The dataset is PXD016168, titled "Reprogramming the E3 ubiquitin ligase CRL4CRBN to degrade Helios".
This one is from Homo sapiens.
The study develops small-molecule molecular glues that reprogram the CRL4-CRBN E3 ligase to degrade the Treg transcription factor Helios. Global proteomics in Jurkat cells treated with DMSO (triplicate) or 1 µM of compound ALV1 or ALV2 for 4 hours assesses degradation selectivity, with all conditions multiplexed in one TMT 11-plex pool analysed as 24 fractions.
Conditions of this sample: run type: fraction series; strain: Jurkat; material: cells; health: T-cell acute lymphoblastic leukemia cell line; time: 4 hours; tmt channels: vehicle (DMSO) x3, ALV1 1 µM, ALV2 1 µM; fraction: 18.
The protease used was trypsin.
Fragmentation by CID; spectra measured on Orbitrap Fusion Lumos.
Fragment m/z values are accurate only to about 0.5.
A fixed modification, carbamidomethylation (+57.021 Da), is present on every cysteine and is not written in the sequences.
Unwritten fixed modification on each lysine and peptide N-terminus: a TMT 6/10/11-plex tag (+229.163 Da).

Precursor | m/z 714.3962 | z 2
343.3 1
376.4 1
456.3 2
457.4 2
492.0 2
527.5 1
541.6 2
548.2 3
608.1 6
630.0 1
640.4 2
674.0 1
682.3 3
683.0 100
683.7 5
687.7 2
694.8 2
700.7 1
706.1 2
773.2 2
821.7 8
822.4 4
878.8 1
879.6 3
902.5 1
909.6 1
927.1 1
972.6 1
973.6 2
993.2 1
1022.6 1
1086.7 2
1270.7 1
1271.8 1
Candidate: LLASM[+15.9949]MCK
Confidence: low, 45%
Lower-ranked matches: LLASMM[+15.9949]CK (low, 40%)
Protein match: Phosphoribosyl pyrophosphate synthase-associated protein 2 (PRPSAP2, O60256)
Organism: Homo sapiens
Fragment matches for the leading candidate: no assignments